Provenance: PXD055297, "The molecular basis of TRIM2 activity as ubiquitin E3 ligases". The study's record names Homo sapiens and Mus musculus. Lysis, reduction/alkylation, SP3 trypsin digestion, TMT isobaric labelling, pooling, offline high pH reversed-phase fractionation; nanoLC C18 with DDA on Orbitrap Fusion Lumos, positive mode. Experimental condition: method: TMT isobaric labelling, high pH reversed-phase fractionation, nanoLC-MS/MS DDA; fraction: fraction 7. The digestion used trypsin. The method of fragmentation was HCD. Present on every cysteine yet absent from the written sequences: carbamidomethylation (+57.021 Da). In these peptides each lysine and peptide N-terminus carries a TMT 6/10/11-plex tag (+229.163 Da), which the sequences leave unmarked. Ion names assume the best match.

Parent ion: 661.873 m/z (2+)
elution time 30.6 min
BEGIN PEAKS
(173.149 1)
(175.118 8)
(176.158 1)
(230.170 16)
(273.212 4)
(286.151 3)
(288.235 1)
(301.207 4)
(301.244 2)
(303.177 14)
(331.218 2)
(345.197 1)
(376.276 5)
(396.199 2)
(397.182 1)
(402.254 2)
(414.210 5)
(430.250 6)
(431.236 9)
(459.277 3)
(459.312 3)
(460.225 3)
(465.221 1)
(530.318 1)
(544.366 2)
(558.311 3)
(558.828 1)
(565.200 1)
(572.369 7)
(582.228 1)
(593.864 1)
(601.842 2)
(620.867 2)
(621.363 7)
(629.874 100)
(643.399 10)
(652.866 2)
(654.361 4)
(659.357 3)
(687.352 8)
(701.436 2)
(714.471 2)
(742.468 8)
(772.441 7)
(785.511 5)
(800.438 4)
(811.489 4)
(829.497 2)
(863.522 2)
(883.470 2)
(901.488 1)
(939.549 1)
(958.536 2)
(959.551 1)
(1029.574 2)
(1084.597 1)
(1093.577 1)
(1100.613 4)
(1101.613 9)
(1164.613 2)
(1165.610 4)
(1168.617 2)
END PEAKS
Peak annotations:
230.170: whole tag
273.212: a1
301.207: b1
376.276: y1
402.254: a2
430.250: b2
459.312: y2-CH4SO
530.318: a3
558.311: b3
629.874: precursor-CH4SO++
652.866: precursor-H2O++
659.357: a4
687.352: b4
701.436: y4-CH4SO
772.441: a5
800.438: b5
829.497: y5-CH4SO
883.470: b6-CH4SO
958.536: y6-CH4SO
Candidate: AEQEIM[Oxidation]K 0.90
PTMs: oxidation on M6
Chemical formula: C51[13C]8H101N11[15N]2O18S
Explained intensity: 55%
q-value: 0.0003
Residues the ladder does not order: none